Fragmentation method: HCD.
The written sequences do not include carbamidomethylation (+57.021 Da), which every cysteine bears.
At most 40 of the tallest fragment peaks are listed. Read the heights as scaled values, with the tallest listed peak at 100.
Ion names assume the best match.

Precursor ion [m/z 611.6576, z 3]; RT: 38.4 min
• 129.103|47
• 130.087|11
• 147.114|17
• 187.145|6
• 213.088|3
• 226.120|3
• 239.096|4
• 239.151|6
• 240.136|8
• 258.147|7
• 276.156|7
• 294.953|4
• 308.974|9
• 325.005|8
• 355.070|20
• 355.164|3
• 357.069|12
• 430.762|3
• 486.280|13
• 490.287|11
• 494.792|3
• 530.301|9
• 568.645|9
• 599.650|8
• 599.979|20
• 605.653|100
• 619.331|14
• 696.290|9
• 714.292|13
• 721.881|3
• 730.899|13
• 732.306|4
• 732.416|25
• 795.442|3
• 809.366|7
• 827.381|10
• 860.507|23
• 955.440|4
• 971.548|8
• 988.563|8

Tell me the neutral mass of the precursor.
That works out to 1831.951 Da: (m/z − 1.00728) × 3.

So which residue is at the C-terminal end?
Lysine, written K.

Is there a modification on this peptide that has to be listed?
None.

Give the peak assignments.
mz,ion
147.114,y1 +K
276.156,y2 +E
490.287,y4 +TL
619.331,y5 +E
732.416,y6 +L
860.507,y7 +K
430.762,y7²⁺
988.563,y8 +Q
494.792,y8²⁺
730.899,y12²⁺
530.301,y13³⁺ +K
568.645,y14³⁺ +D
732.306,b6
129.103,y1-H2O
130.087,y1-NH3
258.147,y2-H2O
971.548,y8-NH3
486.280,y8-NH3²⁺
355.164,b3-H2O
714.292,b6-H2O
827.381,b7-H2O
955.440,b8-H2O
605.653,p-H2O³⁺

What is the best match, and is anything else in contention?
EDKEETIQKLETLEK, almost certain